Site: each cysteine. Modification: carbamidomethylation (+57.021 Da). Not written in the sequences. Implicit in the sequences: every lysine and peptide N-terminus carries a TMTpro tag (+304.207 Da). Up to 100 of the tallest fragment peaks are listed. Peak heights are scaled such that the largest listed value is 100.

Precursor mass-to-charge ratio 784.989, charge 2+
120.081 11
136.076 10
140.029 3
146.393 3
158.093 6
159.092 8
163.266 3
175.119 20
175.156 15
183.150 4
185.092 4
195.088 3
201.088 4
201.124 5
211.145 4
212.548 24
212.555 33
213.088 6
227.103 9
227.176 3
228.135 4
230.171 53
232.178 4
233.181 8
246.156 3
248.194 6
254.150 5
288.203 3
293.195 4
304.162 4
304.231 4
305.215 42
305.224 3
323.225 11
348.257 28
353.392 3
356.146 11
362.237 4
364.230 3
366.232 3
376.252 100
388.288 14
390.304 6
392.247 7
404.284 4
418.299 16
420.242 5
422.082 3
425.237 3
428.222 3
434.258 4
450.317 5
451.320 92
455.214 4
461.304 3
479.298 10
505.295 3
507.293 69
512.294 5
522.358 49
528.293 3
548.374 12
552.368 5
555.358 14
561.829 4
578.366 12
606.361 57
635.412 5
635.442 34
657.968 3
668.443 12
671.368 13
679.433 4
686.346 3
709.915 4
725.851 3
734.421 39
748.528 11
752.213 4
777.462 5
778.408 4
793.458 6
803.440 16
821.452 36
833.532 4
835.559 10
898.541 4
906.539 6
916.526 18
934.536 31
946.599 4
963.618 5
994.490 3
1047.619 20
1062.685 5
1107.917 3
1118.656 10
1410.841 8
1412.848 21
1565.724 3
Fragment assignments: 201.124 int SL, 227.176 int LL, 228.135 int VQ, 305.215 whole tag, 348.257 a1, 376.252 b1, 451.320 y1, 479.298 a2, 507.293 b2, 522.358 y2, 578.366 a3, 606.361 b3, 635.442 y3, 734.421 b4, 748.528 y4, 793.458 a5, 803.440 b5-H2O, 821.452 b5, 835.559 y5, 906.539 a6, 916.526 b6-H2O, 934.536 b6, 946.599 y6-NH3, 963.618 y6, 1047.619 b7, 1062.685 y7, 1118.656 b8
Call: AMVQSLLAK, probability 99%
Chemical formula: C58[13C]14H127N13[15N]4O18S | Calculated mass: 1567.9617 Da | Share of listed intensity explained: 57% | Cleavages seen: 8 of 8 | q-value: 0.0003 | Source protein: ADP-ribosylhydrolase ARH3 (Adprs, F7FP45) | Protein's organism: Rattus norvegicus | Neutral mass: 1567.963 Da | Order not fixed by the main ion series: none

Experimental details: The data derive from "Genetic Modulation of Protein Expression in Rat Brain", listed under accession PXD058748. Sampled organism(s): Rattus norvegicus. Sample conditions: material: whole brain. Proteins were subjected to digestion with trypsin. Recorded with HCD fragmentation (instrument: Orbitrap Fusion).